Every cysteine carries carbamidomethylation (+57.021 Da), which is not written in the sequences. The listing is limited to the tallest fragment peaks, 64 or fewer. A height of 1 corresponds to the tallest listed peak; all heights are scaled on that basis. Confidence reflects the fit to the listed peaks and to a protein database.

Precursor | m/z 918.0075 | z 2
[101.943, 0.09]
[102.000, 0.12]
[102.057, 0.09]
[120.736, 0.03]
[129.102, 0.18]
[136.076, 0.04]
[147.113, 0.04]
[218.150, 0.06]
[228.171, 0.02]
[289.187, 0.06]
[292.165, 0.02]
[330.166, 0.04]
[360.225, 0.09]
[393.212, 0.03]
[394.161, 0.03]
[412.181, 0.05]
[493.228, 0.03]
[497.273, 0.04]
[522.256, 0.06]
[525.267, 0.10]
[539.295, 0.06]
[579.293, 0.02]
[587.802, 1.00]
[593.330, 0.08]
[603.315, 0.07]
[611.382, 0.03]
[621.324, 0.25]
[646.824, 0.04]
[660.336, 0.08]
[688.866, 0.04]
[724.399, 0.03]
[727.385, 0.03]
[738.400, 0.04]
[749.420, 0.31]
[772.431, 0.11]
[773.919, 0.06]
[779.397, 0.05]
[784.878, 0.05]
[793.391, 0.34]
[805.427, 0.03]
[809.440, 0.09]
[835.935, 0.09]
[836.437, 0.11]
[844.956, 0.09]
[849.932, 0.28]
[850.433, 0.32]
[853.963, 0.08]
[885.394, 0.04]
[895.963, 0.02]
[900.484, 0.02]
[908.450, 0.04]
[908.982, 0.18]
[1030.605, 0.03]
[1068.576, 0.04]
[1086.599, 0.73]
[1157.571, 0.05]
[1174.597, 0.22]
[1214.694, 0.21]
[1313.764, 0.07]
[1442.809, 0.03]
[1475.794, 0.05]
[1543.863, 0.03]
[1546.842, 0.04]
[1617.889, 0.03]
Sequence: KYTEVKPALTNMVAAAK
Confidence in the match: 99%
Alternatives: none
Modified residues: none | Chemical formula: C82H139N21O24S | Calculated mass: 1834.0023 Da | Explained intensity: 48% | Backbone bonds with an ion: 12 of 16 | Measured neutral mass: 1834.000 Da
Identified fragments:
129.102 y(1)-H2O
136.076 Y immonium
147.113 y(1)
218.150 y(2)
228.171 internal VK
289.187 y(3)
292.165 b(2)
330.166 internal TEV
360.225 y(4)
393.212 b(3)
394.161 internal YTE
493.228 internal YTEV
497.273 internal PALTN
522.256 b(4)
593.330 a(5)
603.315 b(5)-H2O
621.324 b(5)
688.866 b(12)(2+)
738.400 b(13)(2+)
749.420 b(6)
772.431 y(15)(2+)
773.919 b(14)(2+)
805.427 y(8)
809.440 b(15)(2+)
836.437 b(16)-NH3(2+)
844.956 b(16)(2+)
853.963 y(16)(2+)
900.484 b(8)-NH3
1086.599 y(11)
1214.694 y(12)
1313.764 y(13)
1442.809 y(14)
1475.794 b(13)
1543.863 y(15)
1546.842 b(14)

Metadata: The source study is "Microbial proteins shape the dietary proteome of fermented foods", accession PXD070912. Metaproteomic survey of 17 fermented foods, each analysed in triplicate, to measure how much microbial protein contributes to the food proteome. This subset holds three tempeh runs. Enzyme used for proteolysis: trypsin. Spectra were recorded on Orbitrap Exploris 480 using HCD fragmentation.